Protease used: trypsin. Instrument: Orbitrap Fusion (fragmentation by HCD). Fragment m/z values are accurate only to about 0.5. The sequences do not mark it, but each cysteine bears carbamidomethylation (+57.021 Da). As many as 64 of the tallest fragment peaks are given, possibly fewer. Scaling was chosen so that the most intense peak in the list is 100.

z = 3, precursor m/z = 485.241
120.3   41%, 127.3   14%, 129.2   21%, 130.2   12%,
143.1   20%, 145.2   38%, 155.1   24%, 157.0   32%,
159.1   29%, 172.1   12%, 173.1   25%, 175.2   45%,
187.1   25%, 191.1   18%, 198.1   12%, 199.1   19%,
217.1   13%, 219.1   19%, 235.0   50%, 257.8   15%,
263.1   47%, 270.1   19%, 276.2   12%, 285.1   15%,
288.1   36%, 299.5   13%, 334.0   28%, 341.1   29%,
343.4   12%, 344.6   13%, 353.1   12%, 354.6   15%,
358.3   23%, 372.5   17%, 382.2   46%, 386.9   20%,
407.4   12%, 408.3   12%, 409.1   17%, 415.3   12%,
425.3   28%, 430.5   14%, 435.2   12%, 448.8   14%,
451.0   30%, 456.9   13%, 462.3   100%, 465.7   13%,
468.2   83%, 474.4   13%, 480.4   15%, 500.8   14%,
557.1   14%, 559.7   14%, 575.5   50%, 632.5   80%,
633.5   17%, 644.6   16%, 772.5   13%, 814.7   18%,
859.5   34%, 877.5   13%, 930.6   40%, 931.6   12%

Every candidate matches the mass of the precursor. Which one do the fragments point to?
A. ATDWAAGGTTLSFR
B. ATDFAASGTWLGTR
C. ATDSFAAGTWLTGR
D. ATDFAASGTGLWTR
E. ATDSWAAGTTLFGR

Option D.

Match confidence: 0.99
Matched peaks: 120.3 [immonium F], 145.2 [a2+], 159.1 [immonium W], 173.1 [b2+], 175.2 [y1+], 276.2 [y2+], 288.1 [b3+], 435.2 [b4+], 462.3 [y3+], 575.5 [y4+], 632.5 [y5+], 633.5 [y5+ isotope], 877.5 [y8+]